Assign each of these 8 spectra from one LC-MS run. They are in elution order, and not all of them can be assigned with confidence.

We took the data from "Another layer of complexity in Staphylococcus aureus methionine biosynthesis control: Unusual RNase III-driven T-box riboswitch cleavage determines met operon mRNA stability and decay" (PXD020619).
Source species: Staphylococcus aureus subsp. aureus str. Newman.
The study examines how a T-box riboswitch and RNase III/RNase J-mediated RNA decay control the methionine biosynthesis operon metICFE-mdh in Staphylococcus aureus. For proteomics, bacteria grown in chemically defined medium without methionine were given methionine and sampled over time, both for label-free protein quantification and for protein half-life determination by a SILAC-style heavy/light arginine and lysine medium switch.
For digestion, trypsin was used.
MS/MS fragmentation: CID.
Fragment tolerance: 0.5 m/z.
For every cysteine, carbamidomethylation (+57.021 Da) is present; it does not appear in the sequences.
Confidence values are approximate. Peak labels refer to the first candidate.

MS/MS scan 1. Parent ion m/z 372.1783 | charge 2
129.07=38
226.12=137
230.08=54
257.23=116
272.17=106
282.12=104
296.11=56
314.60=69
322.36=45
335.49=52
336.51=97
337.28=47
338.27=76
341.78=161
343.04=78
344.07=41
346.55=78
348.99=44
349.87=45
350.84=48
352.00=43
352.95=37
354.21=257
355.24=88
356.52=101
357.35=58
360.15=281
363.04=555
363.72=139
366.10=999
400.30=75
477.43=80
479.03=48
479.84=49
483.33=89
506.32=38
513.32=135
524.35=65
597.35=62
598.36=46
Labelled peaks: -
Proposed peptides: unidentified

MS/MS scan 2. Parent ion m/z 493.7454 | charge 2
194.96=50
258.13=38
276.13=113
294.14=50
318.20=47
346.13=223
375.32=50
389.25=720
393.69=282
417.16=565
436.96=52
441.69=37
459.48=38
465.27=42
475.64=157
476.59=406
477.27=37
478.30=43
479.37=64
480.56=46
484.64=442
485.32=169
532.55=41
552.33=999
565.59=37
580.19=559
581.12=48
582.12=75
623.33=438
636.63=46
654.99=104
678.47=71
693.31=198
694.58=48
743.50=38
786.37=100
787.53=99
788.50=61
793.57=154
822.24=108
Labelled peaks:
| m/z | ion |
|---|---|
| 276.13 | y2 +EK |
| 389.25 | y3 +L |
| 552.33 | y4 +Y |
| 623.33 | y5 +A |
| 786.37 | y6 +Y |
| 393.69 | y6^2 |
| 258.13 | y2-H2O |
| 346.13 | b3-H2O |
| 417.16 | b4-H2O |
| 580.19 | b5-H2O |
| 693.31 | b6-H2O |
| 822.24 | b7-H2O |
| 484.64 | p-H2O^2 |
| 581.12 | b5-H2O iso1 |
Proposed peptides:
* EAYAYLEK, strong, 95%
Formula: C46H67N9O15
Calculated monoisotopic mass: 985.4757 Da

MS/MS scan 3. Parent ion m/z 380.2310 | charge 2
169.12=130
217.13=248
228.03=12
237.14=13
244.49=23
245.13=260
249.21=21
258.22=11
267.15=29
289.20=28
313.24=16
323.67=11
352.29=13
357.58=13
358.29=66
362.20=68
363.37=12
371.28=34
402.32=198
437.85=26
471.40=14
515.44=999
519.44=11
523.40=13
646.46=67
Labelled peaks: -
Proposed peptides: no reliable match

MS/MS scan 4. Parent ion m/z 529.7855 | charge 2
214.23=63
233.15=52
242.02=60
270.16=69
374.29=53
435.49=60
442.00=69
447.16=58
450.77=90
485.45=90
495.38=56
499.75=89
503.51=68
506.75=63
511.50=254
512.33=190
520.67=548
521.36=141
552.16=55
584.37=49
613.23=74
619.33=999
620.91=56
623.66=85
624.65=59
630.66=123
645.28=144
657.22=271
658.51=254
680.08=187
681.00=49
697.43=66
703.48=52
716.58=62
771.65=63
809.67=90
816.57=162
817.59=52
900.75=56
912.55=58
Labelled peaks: -
Proposed peptides: not identified

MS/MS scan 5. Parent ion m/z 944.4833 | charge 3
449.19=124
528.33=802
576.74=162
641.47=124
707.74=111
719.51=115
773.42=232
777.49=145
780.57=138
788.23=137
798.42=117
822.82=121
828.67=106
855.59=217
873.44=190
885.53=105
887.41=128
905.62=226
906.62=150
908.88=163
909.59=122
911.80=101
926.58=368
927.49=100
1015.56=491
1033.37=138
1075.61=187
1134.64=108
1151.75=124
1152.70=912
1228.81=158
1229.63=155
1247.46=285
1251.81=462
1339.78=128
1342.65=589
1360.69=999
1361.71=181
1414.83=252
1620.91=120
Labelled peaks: -
Proposed peptides: unknown

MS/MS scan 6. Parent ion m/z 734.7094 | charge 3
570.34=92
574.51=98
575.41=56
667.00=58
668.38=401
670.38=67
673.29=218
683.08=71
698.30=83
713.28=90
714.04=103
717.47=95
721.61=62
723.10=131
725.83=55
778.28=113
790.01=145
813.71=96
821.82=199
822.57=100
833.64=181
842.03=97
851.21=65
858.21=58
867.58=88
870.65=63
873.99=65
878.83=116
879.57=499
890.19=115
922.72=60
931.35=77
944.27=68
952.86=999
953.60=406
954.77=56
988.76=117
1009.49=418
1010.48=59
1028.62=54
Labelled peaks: -
Proposed peptides: none found

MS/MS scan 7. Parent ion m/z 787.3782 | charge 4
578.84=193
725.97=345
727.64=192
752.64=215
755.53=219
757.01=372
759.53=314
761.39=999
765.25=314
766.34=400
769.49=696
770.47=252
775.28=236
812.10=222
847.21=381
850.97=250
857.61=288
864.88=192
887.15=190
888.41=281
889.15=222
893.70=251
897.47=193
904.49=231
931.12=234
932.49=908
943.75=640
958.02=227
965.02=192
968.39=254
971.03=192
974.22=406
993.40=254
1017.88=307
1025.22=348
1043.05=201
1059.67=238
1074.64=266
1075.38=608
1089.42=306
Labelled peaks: -
Proposed peptides: unknown

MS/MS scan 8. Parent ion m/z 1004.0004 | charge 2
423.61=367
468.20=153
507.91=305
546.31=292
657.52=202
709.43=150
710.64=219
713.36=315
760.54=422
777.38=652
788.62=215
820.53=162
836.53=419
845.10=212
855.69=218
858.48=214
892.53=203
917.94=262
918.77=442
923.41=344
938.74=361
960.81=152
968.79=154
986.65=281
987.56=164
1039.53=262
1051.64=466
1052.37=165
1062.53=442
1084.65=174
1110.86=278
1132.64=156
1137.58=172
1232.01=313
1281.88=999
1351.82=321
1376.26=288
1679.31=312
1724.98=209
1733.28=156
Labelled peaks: -
Proposed peptides: no reliable match